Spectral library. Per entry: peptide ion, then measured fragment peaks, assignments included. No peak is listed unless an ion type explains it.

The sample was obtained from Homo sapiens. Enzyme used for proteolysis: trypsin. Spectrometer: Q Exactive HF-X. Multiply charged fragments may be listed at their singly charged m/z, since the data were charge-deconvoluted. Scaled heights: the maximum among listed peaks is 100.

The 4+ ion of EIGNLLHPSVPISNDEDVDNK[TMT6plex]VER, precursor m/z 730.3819
102.055(11%) = a1
110.072(42%) = immonium H
175.119(27%) = y1
215.140(80%) = a2
225.124(12%) = b2-H2O
230.171(100%) = tag ion
285.157(23%) = IGN internal
396.189(13%) = b4-H2O
509.273(30%) = b5-H2O
759.417(21%) = b7-H2O
874.533(67%) = y5
943.503(10%) = b9-H2O
989.561(13%) = y6
1042.569(16%) = b10-H2O
1088.629(49%) = y7
1203.656(21%) = y8
1332.699(37%) = y9
1447.727(14%) = y10
1561.770(18%) = y11
1631.778(19%) = y12-NH3
1648.802(95%) = y12
1761.885(20%) = y13
1841.920(16%) = y14-NH3
1858.941(60%) = y14
2142.091(21%) = y17
Assignment confidence: 99%

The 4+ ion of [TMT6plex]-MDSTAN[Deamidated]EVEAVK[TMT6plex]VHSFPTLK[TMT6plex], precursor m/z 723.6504
102.055(21%) = immonium E
110.071(47%) = immonium H
120.081(37%) = immonium F
171.113(7%) = AV internal
187.072(6%) = AN[Deamidated] internal
199.108(6%) = PT internal
225.099(7%) = HS internal
229.119(7%) = EV internal
230.171(100%) = tag ion
245.077(11%) = N[Deamidated]E internal
361.211(11%) = b1
376.276(55%) = y1
457.334(11%) = VK[TMT6plex] internal
476.238(18%) = b2
489.361(27%) = y2
528.372(10%) = AVK[TMT6plex] internal
563.271(8%) = b3
590.409(25%) = y3
627.440(7%) = AVK[TMT6plex]V internal
646.309(7%) = b4-H2O
657.415(14%) = EAVK[TMT6plex] internal
664.319(17%) = b4
687.462(92%) = y4
735.356(24%) = b5
834.531(15%) = y5
850.384(54%) = b6
921.563(18%) = y6
979.426(67%) = b7
1058.623(8%) = y7
1078.495(16%) = b8
1207.536(7%) = b9
1685.055(7%) = y11
1706.910(9%) = a12
1734.903(40%) = b12
1814.095(12%) = y12
1833.970(23%) = b13
Assignment confidence: 99%